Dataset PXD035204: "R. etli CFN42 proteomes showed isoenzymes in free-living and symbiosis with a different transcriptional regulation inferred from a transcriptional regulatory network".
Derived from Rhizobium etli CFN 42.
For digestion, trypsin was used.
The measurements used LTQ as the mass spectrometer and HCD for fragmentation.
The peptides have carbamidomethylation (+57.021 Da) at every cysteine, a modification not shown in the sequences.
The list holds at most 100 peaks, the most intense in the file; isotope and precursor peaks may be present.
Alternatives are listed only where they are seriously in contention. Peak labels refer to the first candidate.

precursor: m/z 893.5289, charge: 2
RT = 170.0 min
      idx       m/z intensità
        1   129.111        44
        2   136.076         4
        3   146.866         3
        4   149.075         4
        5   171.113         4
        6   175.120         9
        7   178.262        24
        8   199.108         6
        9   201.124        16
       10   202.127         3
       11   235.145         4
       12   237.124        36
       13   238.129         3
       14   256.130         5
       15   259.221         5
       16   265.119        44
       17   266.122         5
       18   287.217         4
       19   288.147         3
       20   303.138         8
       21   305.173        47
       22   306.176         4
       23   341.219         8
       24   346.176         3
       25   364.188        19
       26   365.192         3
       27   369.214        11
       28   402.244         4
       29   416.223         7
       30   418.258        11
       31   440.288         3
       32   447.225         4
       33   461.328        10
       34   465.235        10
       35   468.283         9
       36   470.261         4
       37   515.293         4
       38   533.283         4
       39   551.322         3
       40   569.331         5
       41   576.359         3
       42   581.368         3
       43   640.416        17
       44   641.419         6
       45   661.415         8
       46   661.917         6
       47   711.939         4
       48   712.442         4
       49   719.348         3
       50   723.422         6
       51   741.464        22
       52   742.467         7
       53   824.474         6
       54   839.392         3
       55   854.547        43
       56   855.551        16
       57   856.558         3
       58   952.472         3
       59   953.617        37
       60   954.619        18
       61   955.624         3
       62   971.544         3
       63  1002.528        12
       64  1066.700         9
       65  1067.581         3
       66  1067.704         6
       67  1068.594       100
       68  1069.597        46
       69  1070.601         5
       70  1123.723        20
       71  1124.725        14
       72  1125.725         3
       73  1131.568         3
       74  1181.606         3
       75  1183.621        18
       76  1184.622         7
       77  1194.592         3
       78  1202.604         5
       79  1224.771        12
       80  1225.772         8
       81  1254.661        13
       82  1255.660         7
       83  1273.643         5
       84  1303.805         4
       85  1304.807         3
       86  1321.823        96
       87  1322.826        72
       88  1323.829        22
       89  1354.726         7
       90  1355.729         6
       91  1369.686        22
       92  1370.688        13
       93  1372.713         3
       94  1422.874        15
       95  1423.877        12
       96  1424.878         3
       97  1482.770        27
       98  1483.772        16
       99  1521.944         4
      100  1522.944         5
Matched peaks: imm(Y) 136.076; internal-GL 171.113; y_1 175.120; internal-TP 199.108; internal-VT 201.124; internal-VT isotope 202.127; a_2 237.124; a_2 isotope 238.129; internal-PTG 256.130; b_2 265.119; b_2 isotope 266.122; b_3-H2O 346.176; b_3 364.188; b_3 isotope 365.192; internal-PTGL 369.214; b_4-H2O 447.225; b_4 465.235; internal-PTGLV 468.283; internal-PTGLVI 581.368; y_6 640.416; y_6 isotope 641.419; y_13++ 661.415; y_13++ isotope 661.917; y_14++ 711.939; y_14++ isotope 712.442; y_7 741.464; y_7 isotope 742.467; y_8 854.547; y_8 isotope 855.551; y_8 2nd isotope 856.558; y_9 953.617; y_9 isotope 954.619; y_9 2nd isotope 955.624; y_10 1066.700; y_10 isotope 1067.704; y_11 1123.723; y_11 isotope 1124.725; y_11 2nd isotope 1125.725; y_12 1224.771; y_12 isotope 1225.772; y_13-H2O 1303.805; y_13-H2O isotope 1304.807; y_13 1321.823; y_13 isotope 1322.826; y_13 2nd isotope 1323.829; y_14 1422.874; y_14 isotope 1423.877; y_14 2nd isotope 1424.878; y_15 1521.944; y_15 isotope 1522.944
Candidate sequences:
  TYVTPTGLVITPLLAAR - high, 99%
Error: +1.8 ppm
Share of listed intensity explained: 55%
Backbone bonds with an ion: 11 of 16
Protein match: LPS-assembly protein LptD (lptD, Q2KA81)
Organism: Rhizobium etli
Observed mass: 1785.043 Da